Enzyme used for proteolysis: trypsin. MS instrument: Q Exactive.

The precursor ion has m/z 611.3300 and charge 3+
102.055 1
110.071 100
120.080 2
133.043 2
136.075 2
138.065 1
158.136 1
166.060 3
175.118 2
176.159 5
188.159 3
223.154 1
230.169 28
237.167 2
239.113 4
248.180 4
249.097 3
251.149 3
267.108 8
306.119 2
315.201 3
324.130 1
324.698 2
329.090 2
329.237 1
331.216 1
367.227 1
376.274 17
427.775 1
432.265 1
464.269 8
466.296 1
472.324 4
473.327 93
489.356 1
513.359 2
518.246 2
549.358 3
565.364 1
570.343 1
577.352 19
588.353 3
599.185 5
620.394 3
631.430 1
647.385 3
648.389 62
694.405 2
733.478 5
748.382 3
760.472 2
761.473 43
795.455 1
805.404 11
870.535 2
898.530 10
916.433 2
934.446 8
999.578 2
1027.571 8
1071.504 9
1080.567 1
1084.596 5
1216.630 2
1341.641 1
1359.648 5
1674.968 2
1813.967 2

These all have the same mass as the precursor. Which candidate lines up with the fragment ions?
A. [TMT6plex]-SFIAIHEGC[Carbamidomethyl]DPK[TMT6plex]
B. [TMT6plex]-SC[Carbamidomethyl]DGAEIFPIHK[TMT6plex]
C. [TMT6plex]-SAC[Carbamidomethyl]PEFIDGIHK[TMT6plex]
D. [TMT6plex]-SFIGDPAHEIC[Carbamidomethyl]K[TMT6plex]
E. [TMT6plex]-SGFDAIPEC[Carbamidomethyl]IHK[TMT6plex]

Answer: A, [TMT6plex]-SFIAIHEGC[Carbamidomethyl]DPK[TMT6plex]. Matched ions (b and y): 16 for A, 2 for B, 1 for C, 3 for D and 1 for E.

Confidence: 99%
Peak annotations:
m/z 102.06: imm(E)
m/z 110.07: imm(H)
m/z 120.08: imm(F)
m/z 133.04: imm(C(cam))
m/z 223.15: IH-CO internal
m/z 230.17: intact tag
m/z 237.17: y2 2+
m/z 239.11: HE-CO internal
m/z 249.10: HE-H2O internal
m/z 251.15: IH internal
m/z 267.11: HE internal
m/z 306.12: HEG-H2O internal
m/z 324.13: HEG internal
m/z 376.27: y1
m/z 464.27: b2
m/z 473.33: y2
m/z 549.36: a3
m/z 570.34: y3-H2O
m/z 577.35: b3
m/z 588.35: y3
m/z 620.39: a4
m/z 648.39: b4
m/z 733.48: a5
m/z 748.38: y4
m/z 761.47: b5
m/z 805.40: y5
m/z 870.54: a6
m/z 898.53: b6
m/z 916.43: y6-H2O
m/z 934.45: y6
m/z 999.58: a7
m/z 1027.57: b7
m/z 1071.50: y7
m/z 1084.60: b8
m/z 1341.64: b10-H2O
m/z 1359.65: b10